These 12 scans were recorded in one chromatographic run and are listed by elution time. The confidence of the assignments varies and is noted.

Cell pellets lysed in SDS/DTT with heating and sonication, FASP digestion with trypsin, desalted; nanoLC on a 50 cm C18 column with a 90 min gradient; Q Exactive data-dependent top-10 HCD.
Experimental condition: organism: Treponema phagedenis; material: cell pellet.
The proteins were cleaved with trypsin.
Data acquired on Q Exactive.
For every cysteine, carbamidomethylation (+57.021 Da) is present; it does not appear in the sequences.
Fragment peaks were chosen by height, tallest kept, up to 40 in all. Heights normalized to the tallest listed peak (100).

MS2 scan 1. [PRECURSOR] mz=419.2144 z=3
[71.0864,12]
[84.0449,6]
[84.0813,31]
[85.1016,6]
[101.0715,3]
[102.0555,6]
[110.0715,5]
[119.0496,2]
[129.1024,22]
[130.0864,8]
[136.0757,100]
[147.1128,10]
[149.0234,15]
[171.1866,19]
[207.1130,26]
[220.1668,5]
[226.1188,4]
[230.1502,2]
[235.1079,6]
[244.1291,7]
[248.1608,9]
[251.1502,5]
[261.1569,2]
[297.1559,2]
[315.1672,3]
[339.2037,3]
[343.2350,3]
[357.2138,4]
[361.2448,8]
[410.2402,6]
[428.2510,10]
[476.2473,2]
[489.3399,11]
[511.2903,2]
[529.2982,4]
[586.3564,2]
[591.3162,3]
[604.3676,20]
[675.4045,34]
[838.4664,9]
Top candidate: not identified
Several fragments fit a peptide of similar m/z: YADKLTK (2+), giving y1 147.1128; b2 235.1079; y2 248.1608; y3 361.2448; y4 489.3399; b5 591.3162; y5 604.3676; y6 675.4045

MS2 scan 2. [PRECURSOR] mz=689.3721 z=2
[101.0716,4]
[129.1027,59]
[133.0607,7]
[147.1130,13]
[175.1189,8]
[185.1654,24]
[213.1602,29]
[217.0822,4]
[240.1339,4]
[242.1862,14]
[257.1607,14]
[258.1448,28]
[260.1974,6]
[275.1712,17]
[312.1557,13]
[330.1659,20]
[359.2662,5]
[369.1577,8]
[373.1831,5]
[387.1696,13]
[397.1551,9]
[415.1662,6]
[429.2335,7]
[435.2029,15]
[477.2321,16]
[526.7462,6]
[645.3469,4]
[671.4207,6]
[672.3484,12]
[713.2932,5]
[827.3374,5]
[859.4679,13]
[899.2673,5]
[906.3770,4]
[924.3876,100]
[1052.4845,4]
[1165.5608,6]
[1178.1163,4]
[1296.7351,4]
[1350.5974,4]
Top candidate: unidentified
Several fragments fit a peptide of similar m/z: VIIKPNYDGCAK (2+), giving y1 147.1130; b2 213.1602; y4 435.2029; y6 713.2932; y7 827.3374; y8 924.3876; y9 1052.4845; y10 1165.5608

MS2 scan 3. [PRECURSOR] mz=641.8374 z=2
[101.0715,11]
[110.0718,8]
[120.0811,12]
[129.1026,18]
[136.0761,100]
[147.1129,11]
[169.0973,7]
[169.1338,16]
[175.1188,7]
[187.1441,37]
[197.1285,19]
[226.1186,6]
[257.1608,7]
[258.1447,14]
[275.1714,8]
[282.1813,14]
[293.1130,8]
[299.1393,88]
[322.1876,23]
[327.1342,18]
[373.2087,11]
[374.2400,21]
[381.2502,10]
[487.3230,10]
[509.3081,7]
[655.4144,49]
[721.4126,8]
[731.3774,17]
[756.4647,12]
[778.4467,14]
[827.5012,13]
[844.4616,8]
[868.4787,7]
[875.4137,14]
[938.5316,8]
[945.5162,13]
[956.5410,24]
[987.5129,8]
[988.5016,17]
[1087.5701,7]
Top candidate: TIECGAYIVQK with an M+1 precursor
Estimated confidence: 90%
Formula: C56H92N14O18S; Bonds covered: 5 of 10; Order taken from the database: T1-C4, G5-Y7
Fragment matches: Imm-Y 136.0761; a2 187.1441; y3 374.2400; b2-H2O 197.1285; y1-H2O 129.1026; y2-NH3 258.1447; y7 778.4467; Imm-Q 101.0715; y1 147.1129; y4 487.3230; y2 275.1714; y2-H2O 257.1608

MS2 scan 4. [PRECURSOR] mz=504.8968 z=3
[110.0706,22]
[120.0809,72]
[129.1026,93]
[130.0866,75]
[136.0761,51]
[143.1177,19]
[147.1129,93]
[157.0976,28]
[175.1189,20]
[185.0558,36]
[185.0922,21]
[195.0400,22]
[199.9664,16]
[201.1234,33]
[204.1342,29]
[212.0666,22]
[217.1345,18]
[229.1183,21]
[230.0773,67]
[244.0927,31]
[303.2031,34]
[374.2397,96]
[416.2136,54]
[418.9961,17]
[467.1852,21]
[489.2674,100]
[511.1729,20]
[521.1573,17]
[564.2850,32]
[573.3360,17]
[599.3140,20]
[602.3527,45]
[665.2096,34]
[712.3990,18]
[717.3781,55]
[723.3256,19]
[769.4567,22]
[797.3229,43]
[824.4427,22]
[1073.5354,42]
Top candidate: no confident match

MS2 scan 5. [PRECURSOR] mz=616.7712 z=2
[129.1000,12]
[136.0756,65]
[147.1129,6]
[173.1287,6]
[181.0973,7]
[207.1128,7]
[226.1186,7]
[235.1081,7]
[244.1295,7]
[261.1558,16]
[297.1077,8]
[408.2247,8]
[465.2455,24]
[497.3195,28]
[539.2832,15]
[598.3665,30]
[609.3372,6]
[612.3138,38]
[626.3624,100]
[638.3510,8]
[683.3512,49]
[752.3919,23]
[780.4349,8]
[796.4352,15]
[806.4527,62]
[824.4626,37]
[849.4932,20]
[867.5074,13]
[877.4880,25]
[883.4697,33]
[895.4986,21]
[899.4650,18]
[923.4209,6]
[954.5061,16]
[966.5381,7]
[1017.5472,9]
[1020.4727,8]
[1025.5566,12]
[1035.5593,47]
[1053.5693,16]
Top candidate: none found
Several fragments fit a peptide of similar m/z: RIINEPTAASLAFGFNK (3+), giving y1 147.1129; y2 261.1558; y3 408.2247; y4 465.2455; b4 497.3195; y5 612.3138; b5 626.3624; y6 683.3512; y7 796.4352; b7 824.4626; y8 883.4697; b8 895.4986; y9 954.5061; b9 966.5381; b10 1053.5693

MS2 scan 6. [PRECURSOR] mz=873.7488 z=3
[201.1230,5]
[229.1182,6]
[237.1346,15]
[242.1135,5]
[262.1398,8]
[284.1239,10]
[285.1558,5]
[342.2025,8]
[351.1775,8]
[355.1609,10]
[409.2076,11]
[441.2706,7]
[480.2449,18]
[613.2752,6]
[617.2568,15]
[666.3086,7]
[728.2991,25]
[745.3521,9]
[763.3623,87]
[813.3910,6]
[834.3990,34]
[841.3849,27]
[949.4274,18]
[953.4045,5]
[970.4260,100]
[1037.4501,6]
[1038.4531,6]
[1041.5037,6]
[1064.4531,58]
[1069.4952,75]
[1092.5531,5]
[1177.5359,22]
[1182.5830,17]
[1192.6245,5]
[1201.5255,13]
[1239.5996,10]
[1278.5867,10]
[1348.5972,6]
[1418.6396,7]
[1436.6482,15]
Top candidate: none found
Several fragments fit a peptide of similar m/z: VHNFDDIEVLGTTIDDAPGEAFDK (3+), giving b2 237.1346; y2 262.1398; b3 351.1775; y3 409.2076; y4 480.2449; b5 613.2752; y6 666.3086; b6 728.2991; y7 763.3623; y8 834.3990; b7 841.3849; y9 949.4274; b8 970.4260; y10 1064.4531; b9 1069.4952; y11 1177.5359; b10 1182.5830; b11 1239.5996; y12 1278.5867; y14 1436.6482

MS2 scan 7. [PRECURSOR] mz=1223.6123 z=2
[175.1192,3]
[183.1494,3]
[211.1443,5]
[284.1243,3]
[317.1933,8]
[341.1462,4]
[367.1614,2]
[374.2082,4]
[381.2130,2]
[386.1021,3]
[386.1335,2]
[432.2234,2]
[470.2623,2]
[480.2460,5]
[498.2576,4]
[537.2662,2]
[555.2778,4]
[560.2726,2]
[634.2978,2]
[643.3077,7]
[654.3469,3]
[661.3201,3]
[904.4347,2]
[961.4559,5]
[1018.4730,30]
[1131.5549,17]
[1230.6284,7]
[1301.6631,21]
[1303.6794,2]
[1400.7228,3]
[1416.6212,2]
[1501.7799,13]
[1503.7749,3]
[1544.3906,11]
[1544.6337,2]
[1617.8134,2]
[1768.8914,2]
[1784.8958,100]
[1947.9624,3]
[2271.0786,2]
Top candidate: unknown

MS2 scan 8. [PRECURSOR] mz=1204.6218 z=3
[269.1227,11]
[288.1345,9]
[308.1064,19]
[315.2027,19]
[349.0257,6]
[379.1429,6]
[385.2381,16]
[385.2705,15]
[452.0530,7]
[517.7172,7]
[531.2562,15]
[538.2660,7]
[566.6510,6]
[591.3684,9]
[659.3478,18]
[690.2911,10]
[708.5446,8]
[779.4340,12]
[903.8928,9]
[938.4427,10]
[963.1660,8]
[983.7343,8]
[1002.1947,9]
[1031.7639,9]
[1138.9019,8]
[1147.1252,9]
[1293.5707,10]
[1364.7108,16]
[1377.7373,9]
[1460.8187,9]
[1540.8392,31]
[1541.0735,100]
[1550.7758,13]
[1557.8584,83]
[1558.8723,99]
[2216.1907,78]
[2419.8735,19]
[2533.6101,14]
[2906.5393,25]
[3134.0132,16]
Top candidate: FCANTLFDSINIPATNFKPPVSLQQGLYNTIK
Estimated confidence: 60%
Fragment matches: y14 iso1 1558.8723; y14 1557.8584; y20 2216.1907; y14-NH3 1540.8392; b2 308.1064; int(PATNFK) 659.3478; int(PATNF) 531.2562; y14²⁺ 779.4340; b6-NH3 690.2911; y13 1460.8187; b3 379.1429

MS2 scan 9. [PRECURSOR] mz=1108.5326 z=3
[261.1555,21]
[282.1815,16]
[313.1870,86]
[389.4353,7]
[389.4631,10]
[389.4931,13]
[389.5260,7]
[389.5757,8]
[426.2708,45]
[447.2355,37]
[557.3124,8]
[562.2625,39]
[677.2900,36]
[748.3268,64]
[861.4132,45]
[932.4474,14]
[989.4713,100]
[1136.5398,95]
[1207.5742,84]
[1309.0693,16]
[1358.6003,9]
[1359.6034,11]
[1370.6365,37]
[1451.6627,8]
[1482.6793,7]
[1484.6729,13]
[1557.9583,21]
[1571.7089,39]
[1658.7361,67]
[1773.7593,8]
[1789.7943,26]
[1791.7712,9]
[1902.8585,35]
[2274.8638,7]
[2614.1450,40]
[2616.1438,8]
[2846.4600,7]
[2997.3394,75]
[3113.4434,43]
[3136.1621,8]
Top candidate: no reliable match

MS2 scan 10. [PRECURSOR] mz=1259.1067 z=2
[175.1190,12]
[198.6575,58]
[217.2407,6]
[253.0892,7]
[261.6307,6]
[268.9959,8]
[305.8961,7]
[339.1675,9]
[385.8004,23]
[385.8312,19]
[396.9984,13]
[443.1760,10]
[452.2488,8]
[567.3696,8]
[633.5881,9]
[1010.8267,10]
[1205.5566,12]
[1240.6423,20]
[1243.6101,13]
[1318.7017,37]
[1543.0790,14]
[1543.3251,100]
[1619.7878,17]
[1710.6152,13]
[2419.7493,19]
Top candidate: not identified

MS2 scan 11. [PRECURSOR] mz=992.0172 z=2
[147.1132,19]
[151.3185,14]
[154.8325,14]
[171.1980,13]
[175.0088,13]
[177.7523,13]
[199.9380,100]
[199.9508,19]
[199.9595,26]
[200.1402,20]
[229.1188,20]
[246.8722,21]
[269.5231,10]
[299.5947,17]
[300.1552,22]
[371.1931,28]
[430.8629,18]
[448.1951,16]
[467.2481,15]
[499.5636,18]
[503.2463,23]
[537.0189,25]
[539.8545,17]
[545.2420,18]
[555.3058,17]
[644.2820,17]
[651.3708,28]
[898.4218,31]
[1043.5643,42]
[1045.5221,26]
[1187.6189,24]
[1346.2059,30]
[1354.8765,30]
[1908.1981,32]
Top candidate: no peptide assigned

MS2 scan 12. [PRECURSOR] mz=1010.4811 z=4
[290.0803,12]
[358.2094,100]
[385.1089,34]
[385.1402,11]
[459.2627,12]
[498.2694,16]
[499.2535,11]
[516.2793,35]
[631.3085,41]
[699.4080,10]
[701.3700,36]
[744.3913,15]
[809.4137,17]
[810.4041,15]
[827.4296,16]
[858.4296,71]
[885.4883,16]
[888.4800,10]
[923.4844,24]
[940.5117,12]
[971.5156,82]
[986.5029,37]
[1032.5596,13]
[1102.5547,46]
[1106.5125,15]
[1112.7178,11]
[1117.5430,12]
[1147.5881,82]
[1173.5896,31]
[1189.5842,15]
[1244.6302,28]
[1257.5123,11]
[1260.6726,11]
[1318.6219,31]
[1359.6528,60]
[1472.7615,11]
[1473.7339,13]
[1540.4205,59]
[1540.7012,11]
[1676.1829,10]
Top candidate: DNPQGSVASRFVAETMLSEMQNAGSGNIDFAIQNAGGVR
Estimated confidence: 60%
Fragment matches: y11 1147.5881; y7 701.3700; y9 885.4883; y10 1032.5596; y12 1260.6726